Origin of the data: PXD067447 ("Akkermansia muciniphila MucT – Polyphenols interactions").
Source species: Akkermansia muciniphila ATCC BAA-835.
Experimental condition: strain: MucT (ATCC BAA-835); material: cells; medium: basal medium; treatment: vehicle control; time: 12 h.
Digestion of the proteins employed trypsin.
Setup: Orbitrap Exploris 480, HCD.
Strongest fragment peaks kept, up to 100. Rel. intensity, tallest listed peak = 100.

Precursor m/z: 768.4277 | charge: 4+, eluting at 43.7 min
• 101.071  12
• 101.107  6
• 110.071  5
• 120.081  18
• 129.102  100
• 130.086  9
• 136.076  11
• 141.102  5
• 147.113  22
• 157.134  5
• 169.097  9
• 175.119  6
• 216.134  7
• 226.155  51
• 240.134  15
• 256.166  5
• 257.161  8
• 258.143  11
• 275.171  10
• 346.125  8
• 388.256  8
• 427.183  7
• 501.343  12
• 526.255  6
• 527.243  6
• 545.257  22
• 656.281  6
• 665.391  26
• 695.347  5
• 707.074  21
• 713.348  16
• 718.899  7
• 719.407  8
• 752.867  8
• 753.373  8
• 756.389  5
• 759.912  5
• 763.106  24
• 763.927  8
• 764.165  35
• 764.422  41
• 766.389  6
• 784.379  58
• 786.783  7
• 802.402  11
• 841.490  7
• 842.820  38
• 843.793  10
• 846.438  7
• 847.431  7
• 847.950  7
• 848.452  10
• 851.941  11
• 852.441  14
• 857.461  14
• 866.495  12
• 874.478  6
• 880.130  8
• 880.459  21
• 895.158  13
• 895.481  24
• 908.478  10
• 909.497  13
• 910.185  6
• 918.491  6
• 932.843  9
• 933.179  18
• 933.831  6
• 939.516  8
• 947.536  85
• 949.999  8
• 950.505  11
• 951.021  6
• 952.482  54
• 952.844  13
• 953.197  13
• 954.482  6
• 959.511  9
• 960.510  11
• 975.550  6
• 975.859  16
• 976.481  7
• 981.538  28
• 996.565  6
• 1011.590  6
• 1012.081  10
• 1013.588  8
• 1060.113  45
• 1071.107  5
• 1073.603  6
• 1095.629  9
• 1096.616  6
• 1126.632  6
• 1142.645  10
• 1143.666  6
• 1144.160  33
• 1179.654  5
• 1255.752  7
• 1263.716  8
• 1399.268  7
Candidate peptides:
1) KSEEAPAAPAPKPDDVVLLEQIRDILQK (prob. 99%)
Mass error: +3.5 ppm; Share of listed intensity explained: 72%; Taxon: Akkermansia muciniphila; Order not shown by the fragments: P6-A7, P13-D14, E20-D24
Labelled peaks: 101.071 immonium Q, 101.107 a1, 129.102 y1-H2O, 130.086 y1-NH3, 141.102 int(AP-CO), 147.113 y1, 169.097 int(AP), 216.134 b2, 226.155 int(PK), 240.134 int(APA), 257.161 y2-H2O, 258.143 y2-NH3, 275.171 y2, 346.125 int(SEE), 388.256 y3, 427.183 int(EEAP), 501.343 y4, 527.243 b5-H2O, 545.257 b5, 695.347 b14²⁺, 707.074 y18³⁺, 713.348 b7, 752.867 b15²⁺, 753.373 b15²⁺ isotope, 756.389 a8, 763.106 y20³⁺, 763.927 prec-H2O⁴⁺, 764.165 prec-NH3⁴⁺, 764.422 prec-NH3⁴⁺ isotope, 784.379 b8, 786.783 y21³⁺, 802.402 b16²⁺, 841.490 y14²⁺, 842.820 y23³⁺, 851.941 b17²⁺, 852.441 b17²⁺ isotope, 857.461 b24³⁺, 866.495 y24³⁺, 895.158 b25³⁺, 908.478 b18²⁺, 909.497 y25³⁺, 932.843 b26³⁺, 933.179 b26³⁺ isotope, 947.536 y16²⁺, 952.482 b10, 981.538 y27³⁺, 1011.590 y17²⁺, 1060.113 y18²⁺, 1095.629 y19²⁺, 1142.645 y9, 1144.160 y20²⁺, 1179.654 y21²⁺, 1255.752 y10, 1263.716 y23²⁺